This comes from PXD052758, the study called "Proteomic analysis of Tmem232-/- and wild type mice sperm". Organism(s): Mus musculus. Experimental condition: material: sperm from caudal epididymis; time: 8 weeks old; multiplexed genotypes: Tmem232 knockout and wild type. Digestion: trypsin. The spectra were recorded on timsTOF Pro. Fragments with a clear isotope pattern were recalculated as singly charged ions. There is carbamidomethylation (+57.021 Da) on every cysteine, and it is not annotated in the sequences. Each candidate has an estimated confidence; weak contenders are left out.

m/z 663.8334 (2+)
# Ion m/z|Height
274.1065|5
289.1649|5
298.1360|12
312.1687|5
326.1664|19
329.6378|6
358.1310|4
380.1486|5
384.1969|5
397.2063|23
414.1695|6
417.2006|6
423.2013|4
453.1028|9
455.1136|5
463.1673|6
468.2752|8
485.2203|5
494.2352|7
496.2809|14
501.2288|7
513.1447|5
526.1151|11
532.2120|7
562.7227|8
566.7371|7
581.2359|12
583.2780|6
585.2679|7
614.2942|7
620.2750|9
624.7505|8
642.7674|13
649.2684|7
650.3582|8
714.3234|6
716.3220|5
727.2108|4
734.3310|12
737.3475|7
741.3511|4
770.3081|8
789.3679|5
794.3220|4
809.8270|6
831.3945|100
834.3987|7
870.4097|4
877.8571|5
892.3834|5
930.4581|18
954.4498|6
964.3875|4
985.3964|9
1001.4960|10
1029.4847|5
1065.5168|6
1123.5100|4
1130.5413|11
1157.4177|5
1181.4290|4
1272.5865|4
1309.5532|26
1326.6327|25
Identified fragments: int PEA at 298.1360, b3 at 326.1664, b4 at 397.2063, b5 at 496.2809, y13(2+) at 614.2942, y8-H2O at 716.3220, y8 at 734.3310, y9 at 831.3945, y10 at 930.4581, y11 at 1001.4960, b12 at 1065.5168, y12 at 1130.5413
Assignment: VPEAVPSSPGSGSR (prob. 99%)
PTMs: none
Elemental formula: C55H91N17O21
Precursor error: -4.0 ppm
Explained intensity: 40%
From protein: Crystallin beta-gamma domain containing 1 (Crybg1, A0A0G2JG52)
Organism: Mus musculus
Observed mass: 1325.652 Da
Order not fixed by the main ion series: S7-G12, S13-R14